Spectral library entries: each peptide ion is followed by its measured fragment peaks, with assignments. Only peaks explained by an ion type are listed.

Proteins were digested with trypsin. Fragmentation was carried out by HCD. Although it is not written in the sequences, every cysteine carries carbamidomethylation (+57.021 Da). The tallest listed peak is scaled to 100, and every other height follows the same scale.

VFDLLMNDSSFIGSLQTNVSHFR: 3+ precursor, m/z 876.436
[201.124,13] = SL internal
[219.149,31] = a2
[229.117,13] = DL internal
[247.144,21] = b2
[261.159,8] = FI internal
[263.102,14] = FD internal
[322.187,11] = y2
[342.204,19] = DLL internal
[362.171,99] = b3
[376.188,24] = FDL internal
[447.259,11] = a4
[475.255,19] = b4
[489.270,7] = FDLL internal
[546.280,32] = y4
[645.347,9] = y5
[759.395,19] = y6
[796.915,7] = y14^2
[860.433,30] = y7
[954.972,13] = y17^2
[988.497,32] = y8
[1011.975,8] = y18-NH3^2
[1020.491,14] = y18^2
[1077.031,8] = y19^2
[1077.528,13] = y19^2+i
[1101.585,23] = y9
[1188.609,21] = y10
[1189.612,23] = y10+i
[1245.636,100] = y11
[1358.724,26] = y12
[1505.786,10] = y13
[1506.777,11] = y13+i
[1592.814,8] = y14
[1593.827,11] = y14+i
[1679.848,7] = y15
Match probability: 99%

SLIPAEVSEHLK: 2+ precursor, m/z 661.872
[102.056,16] = imm. E
[110.072,24] = imm. H
[129.102,22] = y1-H2O
[130.087,12] = y1-NH3
[141.103,30] = PA-CO internal
[147.113,20] = y1
[169.097,33] = PA internal
[173.129,62] = a2
[183.113,5] = b2-H2O
[189.087,7] = SE-CO internal
[201.124,100] = b2
[217.082,10] = SE internal
[229.119,5] = EV internal
[251.150,7] = HL internal
[260.197,6] = y2
[298.140,22] = PAE internal
[314.208,8] = b3
[354.141,6] = SEH internal
[397.256,13] = y3
[467.225,7] = SEHL internal
[496.264,5] = y9-H2O^2
[505.270,68] = y9^2
[526.298,5] = y4
[613.336,15] = y5
[712.403,19] = y6
[823.430,5] = y7-H2O
[841.442,28] = y7
[912.480,22] = y8
[1009.532,91] = y9
Match probability: 99%

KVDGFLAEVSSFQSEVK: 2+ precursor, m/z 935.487
[129.103,100] = y1-H2O
[130.086,33] = y1-NH3
[147.113,45] = y1
[201.124,18] = EV-CO internal
[211.145,16] = b2-NH3
[216.099,13] = QS internal
[228.171,20] = b2
[229.118,19] = EV internal
[246.181,43] = y2
[314.173,20] = LAE internal
[315.205,18] = a3
[316.151,21] = EVS internal
[320.124,34] = DGF internal
[343.198,33] = b3
[433.208,16] = DGFL internal
[462.257,35] = y4
[632.379,45] = a6
[660.370,42] = b6
[731.407,24] = b7
[824.407,30] = y7
[860.449,33] = b8
[911.449,60] = y8
[959.510,31] = b9
[1010.512,52] = y9
[1139.555,41] = y10
[1210.604,74] = y11
[1323.677,54] = y12
[1642.795,36] = y15
Match probability: 99%

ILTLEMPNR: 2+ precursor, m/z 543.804
[84.045,12] = imm. E-H2O
[86.097,100] = imm. L/I
[87.056,3] = imm. N
[102.056,7] = imm. E
[104.053,3] = imm. M
[175.119,9] = y1
[187.144,27] = LT-CO internal
[197.129,4] = LT-H2O internal
[199.181,26] = a2
[215.139,14] = LT internal
[227.176,13] = b2
[243.134,2] = LE internal
[310.211,4] = b3-H2O
[328.224,3] = b3
[369.190,5] = y3-NH3
[517.256,10] = y4
[646.297,13] = y5
[759.380,7] = y6
[860.431,21] = y7
[973.511,4] = y8
Match probability: 99%

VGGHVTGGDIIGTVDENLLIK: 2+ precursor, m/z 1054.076
[147.113,16] = y1
[167.093,10] = GH-CO internal
[195.088,6] = GH internal
[252.110,8] = GGH internal
[260.197,20] = y2
[323.183,55] = a4
[351.178,100] = b4
[359.120,8] = DEN internal
[373.282,11] = y3
[422.251,60] = a5
[450.246,80] = b5
[486.365,6] = y4
[533.281,15] = b6-H2O
[551.293,23] = b6
[600.406,8] = y5
[608.320,8] = b7
[623.332,7] = b14-H2O^2
[623.833,7] = b14-H2O^2+i
[729.453,18] = y6
[780.367,37] = b9
[844.477,13] = y7
[867.937,12] = b18^2
[868.438,16] = b18^2+i
[893.450,38] = b10
[938.500,8] = y18-H2O^2
[947.527,7] = y18^2
[978.539,6] = a11
[1006.534,38] = b11
[1044.590,8] = y9
[1045.063,8] = prec-H2O^2
[1045.565,21] = prec-NH3^2
[1063.558,11] = b12
[1101.621,38] = y10
[1146.578,8] = b13-H2O
[1164.605,7] = b13
[1214.706,18] = y11
[1263.671,8] = b14
[1327.788,9] = y12
[1499.853,9] = y14
[1507.729,8] = b16
[1556.865,23] = y15
[1557.859,26] = y15+i
[1657.897,53] = y16
[1734.886,7] = b18
[1735.890,8] = b18+i
[1756.981,12] = y17
Match probability: 99%

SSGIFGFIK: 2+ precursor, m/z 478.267
[84.082,10] = imm. K-NH3
[86.097,100] = imm. L/I
[120.081,53] = imm. F
[129.102,11] = y1-H2O
[130.087,8] = y1-NH3
[147.076,17] = a2
[147.113,12] = y1
[157.061,4] = b2-H2O
[175.071,10] = b2
[205.097,3] = FG internal
[214.082,10] = b3-H2O
[232.093,3] = b3
[260.197,4] = y2
[352.165,7] = FGF internal
[464.288,5] = y4
[611.356,13] = y5
[781.458,7] = y7
Match probability: 99%